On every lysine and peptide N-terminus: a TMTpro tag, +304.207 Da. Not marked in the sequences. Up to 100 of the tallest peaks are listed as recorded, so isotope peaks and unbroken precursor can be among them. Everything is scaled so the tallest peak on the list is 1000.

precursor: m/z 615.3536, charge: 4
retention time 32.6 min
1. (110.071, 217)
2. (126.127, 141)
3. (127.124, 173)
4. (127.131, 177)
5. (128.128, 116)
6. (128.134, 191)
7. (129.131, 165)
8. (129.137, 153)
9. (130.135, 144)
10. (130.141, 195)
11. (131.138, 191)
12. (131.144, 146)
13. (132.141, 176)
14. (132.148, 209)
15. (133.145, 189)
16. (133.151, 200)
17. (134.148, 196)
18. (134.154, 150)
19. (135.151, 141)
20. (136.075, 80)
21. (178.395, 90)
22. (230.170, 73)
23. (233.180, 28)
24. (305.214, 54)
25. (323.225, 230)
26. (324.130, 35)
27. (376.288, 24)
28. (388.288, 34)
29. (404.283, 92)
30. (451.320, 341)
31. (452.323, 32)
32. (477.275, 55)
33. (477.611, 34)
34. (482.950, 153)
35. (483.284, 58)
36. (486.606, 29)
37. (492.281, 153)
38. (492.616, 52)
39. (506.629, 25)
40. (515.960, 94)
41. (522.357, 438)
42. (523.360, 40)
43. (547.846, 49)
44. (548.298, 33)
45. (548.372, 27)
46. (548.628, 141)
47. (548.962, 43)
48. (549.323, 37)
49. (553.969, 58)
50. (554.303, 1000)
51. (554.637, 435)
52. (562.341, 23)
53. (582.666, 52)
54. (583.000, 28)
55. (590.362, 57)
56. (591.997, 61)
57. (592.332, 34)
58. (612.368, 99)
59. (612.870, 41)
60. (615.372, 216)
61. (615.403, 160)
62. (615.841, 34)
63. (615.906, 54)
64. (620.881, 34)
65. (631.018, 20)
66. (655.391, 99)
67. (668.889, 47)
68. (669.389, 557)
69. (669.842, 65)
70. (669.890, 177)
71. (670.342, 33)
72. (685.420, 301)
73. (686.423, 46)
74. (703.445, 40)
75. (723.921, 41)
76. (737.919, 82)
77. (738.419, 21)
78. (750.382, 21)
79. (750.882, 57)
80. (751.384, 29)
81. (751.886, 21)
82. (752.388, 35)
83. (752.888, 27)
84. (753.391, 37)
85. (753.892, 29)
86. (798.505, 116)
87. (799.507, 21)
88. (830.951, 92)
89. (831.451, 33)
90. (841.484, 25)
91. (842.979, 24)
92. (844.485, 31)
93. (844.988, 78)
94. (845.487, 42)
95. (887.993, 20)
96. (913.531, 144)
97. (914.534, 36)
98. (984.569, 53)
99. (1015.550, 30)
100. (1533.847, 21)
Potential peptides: unidentified
Observed mass: 2457.385 Da

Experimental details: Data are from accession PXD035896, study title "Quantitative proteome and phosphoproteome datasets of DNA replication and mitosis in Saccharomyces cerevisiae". The sample comes from Saccharomyces cerevisiae. The sample: strain: W303; material: cells; genotype: wild type; medium: YEPD (yeast extract, peptone, glucose); method: TMT isobaric labelling. Peptides were generated by digestion with trypsin. Fragmentation used: HCD.